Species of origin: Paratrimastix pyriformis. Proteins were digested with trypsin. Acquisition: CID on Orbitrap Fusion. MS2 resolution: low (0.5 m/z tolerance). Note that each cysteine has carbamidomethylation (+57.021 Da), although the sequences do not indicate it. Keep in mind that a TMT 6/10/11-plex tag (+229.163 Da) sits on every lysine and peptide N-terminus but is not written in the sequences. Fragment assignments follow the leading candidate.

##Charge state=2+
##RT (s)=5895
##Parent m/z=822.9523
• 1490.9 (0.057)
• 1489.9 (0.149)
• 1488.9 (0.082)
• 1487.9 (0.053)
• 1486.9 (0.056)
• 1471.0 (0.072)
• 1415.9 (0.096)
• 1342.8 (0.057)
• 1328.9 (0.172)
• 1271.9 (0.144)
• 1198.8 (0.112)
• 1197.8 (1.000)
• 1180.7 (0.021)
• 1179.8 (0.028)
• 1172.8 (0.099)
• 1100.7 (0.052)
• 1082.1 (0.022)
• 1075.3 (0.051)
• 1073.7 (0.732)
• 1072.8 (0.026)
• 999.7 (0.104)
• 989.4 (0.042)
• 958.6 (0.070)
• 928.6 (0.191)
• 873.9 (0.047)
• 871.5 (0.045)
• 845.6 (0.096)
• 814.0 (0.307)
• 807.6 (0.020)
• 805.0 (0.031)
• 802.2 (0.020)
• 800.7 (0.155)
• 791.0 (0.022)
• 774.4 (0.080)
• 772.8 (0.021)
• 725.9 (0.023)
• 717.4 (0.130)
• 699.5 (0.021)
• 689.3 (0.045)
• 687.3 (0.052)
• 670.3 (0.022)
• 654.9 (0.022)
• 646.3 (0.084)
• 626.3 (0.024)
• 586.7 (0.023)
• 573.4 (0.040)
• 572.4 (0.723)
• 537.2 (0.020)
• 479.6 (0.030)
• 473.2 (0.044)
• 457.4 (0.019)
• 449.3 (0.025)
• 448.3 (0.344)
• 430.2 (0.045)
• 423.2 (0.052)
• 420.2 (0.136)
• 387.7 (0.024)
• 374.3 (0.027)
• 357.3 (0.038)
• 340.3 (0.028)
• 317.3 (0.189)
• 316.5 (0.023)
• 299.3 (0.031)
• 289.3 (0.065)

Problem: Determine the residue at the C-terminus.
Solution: R, that is, arginine.

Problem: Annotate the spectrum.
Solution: 374.3 y3+, 473.2 y4+, 572.4 y5+, 800.7 y7+, 871.5 y8+, 928.6 y9+, 999.7 y10+, 1100.7 y11+, 1197.8 y12+, 1328.9 y13+, 317.3 b1+, 448.3 b2+, 646.3 b4+, 717.4 b5+, 774.4 b6+, 845.6 b7+, 958.6 b8+, 1073.7 b9+, 1172.8 b10+, 1271.9 b11+, 1342.8 b12+, 1471.0 b13+, 357.3 y3-NH3+, 1179.8 y12-H2O+, 430.2 b2-H2O+, 699.5 b5-H2O+, 289.3 a1+, 420.2 a2+, 814.0 prec-H2O++, 449.3 b2+ M+1, 573.4 y5+ M+1, 1198.8 y12+ M+1

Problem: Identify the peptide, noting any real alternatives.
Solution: SMPTAGALDVVAQR (0.99)

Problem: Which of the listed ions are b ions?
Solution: b1, b2, b4, b5, b6, b7, b8, b9, b10, b11, b12 and b13.

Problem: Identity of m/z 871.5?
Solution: The peak at m/z 871.5 is the ion y8+, which here means the last 8 residues (ALDVVAQR), charge 1+.

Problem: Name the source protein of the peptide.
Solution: phosphoglucomutase (alpha-D-glucose-1,6-bisphosphate-dependent) (PAPYR_7324, A0ABQ8UIK5), residues 329 to 342.

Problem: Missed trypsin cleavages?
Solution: No.